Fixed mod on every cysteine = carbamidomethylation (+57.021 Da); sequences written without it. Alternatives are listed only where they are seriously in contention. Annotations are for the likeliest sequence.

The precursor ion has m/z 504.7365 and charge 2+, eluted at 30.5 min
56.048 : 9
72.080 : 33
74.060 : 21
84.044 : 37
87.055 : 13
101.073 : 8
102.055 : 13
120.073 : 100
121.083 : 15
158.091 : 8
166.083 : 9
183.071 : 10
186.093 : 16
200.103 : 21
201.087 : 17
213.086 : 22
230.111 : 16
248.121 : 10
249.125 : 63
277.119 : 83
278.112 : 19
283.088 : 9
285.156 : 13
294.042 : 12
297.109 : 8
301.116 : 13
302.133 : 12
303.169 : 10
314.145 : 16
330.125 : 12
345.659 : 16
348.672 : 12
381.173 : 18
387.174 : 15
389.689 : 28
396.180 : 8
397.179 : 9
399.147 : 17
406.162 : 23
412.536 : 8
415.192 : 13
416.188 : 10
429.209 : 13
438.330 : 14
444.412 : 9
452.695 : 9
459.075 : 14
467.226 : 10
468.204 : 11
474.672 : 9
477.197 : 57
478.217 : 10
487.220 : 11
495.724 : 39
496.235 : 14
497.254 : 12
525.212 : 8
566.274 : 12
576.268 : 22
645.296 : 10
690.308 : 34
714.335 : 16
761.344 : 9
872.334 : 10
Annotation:
  72.08 imm. V
  74.06 imm. T
  84.04 imm. E-H2O
  87.06 imm. N
  102.06 y1-H2O
  230.11 y2-H2O
  248.12 y2
  249.13 a2
  277.12 b2
  285.16 int AVN
  302.13 y3-NH3
  314.15 int NAQ
  406.16 b3
  415.19 y4-H2O
  477.20 b4
  495.72 p-H2O++
  576.27 b5
  690.31 b6
  714.34 y7-H2O
  761.34 b7
Proposed sequence: FEEAVNAQT
Match confidence: almost certain
Mods: none; Backbone bonds with an ion: 6 of 8; Source protein: ATP synthase subunit H (atpH, I3R1C5); Measured neutral mass: 1007.458 Da

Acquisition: Sample origin: Haloferax mediterranei ATCC 33500. Experimental condition: strain: R-4 (ATCC 33500); material: membrane fraction (detergent micelles); genotype: wild type; treatment: anaerobic with 50 mM nitrate (denitrifying); time: 6 days anaerobic incubation; medium: 20% salt water with 0.5% yeast extract; extract: Triton X-100 solubilised membrane proteins; method: reversed-phase peptide LC, positive ESI QTOF, Auto MS/MS. Digest: trypsin. Fragmentation was done with CID.